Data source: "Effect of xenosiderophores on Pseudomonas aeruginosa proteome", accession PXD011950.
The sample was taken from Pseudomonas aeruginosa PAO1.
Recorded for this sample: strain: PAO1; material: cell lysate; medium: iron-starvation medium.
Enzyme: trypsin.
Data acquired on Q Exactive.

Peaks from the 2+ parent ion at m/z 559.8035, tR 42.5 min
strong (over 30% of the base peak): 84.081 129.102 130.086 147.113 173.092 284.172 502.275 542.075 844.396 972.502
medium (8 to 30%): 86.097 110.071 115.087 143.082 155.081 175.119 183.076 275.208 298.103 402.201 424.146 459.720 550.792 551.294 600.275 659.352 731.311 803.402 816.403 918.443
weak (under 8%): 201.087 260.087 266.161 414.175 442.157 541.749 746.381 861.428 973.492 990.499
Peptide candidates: {"AAADRDMLKK": 0.98}
Cleavages seen: 5 of 9
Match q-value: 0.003
Neutral mass: 1117.592 Da
Fragment assignments:
- imm. K-NH3, 84.081
- imm. L/I, 86.097
- a2, 115.087
- y1-H2O, 129.102
- y1-NH3, 130.086
- b2, 143.082
- y1, 147.113
- y2, 275.208
- precursor-H2O^2, 550.792
- precursor-NH3^2, 551.294
- b6, 600.275
- b7, 731.311
- a8, 816.403
- b8, 844.396
- b9, 972.502